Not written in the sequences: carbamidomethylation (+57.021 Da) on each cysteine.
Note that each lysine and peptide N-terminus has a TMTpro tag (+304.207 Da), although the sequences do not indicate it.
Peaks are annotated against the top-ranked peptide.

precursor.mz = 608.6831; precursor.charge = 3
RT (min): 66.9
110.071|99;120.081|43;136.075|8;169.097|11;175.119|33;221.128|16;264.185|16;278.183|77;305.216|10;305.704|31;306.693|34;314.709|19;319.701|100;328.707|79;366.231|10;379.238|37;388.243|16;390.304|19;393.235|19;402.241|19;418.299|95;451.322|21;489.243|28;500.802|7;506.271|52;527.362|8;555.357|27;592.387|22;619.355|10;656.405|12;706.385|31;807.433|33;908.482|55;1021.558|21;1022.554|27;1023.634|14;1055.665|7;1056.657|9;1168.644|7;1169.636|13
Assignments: y1 +R at 175.119, y4 +PAY at 506.271, y5 +L at 619.355, y6 +S at 706.385, y7 +T at 807.433, y8 +T at 908.482, y9 +L at 1021.558, y10 +F at 1168.644, b1 +L at 418.299, b2 +H at 555.357, b2++ at 278.183, b3 +T at 656.405, b3++ at 328.707, b4++ +F at 402.241, y4-NH3 at 489.243, b3-H2O++ at 319.701, b4-H2O++ at 393.235, a1 at 390.304, a2 at 527.362, PA internal at 169.097, imm(H) at 110.071, imm(F) at 120.081, imm(Y) at 136.075, cleaved tag at 305.216, y9 isotope at 1022.554
Putative peptide: LHTFLTTSLPAYR (0.99)
Chemical formula: C79[13C]7H135N19[15N]2O22
Calculated monoisotopic mass: 1823.0266 Da
Precursor mass error: +0.5 ppm
Share of listed intensity explained: 77%
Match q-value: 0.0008
Species: Homo sapiens

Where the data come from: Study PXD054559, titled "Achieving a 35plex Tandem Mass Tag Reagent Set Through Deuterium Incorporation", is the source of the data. In terms of species, the sample is from Homo sapiens. Conditions of this sample: material: cells. Protein digestion was performed with trypsin. Fragmentation technique: HCD.